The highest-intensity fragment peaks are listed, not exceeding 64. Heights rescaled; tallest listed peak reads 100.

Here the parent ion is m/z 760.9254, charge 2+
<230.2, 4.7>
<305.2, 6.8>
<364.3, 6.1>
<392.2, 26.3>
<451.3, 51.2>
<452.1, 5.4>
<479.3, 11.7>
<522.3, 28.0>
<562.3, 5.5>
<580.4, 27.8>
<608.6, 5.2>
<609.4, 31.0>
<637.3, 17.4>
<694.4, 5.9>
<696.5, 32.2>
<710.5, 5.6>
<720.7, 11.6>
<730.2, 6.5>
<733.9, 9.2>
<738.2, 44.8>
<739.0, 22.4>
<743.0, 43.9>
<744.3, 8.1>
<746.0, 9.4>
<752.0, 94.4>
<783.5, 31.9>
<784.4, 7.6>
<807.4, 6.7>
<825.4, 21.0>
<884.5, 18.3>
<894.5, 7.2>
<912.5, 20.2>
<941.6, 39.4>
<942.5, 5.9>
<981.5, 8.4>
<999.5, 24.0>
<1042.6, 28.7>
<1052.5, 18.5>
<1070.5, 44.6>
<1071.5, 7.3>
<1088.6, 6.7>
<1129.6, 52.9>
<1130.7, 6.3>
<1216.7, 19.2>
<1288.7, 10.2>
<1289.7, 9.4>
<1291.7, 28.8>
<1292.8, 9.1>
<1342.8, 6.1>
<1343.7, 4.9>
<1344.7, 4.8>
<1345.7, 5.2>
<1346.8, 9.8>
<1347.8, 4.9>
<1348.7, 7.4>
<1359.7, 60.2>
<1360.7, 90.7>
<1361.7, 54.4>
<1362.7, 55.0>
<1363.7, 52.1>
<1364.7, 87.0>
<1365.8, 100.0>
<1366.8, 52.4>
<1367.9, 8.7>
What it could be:
1. (tmtpro)-SSTGTSSSAK(tmtpro) [0.99]
Theoretical neutral mass: 1519.8339 Da
Precursor error: +1.5 ppm
Intensity explained: 44%
Cleavages seen: 9 of 9
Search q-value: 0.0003
Organism: Rattus norvegicus
Precursor neutral mass: 1519.836 Da
Identified fragments:
364.3	a1
392.2	b1
451.3	y1 or a2
479.3	b2
522.3	y2
562.3	b3-H2O
580.4	b3
609.4	y3
637.3	b4
696.5	y4
710.5	a5
752.0	precursor-H2O^2+
783.5	y5
784.4	y5 13C
807.4	b6-H2O
825.4	b6
884.5	y6
894.5	b7-H2O
912.5	b7
941.6	y7
942.5	y7 13C
981.5	b8-H2O
999.5	b8
1042.6	y8
1052.5	b9-H2O
1070.5	b9
1071.5	b9 13C
1129.6	y9
1130.7	y9 13C

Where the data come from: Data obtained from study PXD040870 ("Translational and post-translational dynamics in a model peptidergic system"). Source organism: Rattus norvegicus. The sample: strain: Sprague Dawley; material: supraoptic nucleus (neuronal cell bodies); group: treatments mixed within TMT plex: control and 48 h water deprivation; fraction: 12. Proteins were subjected to digestion with trypsin. Precursors were fragmented using CID; instrument: Orbitrap Fusion Lumos. Fragment masses are of low resolution, good to about 0.5 m/z.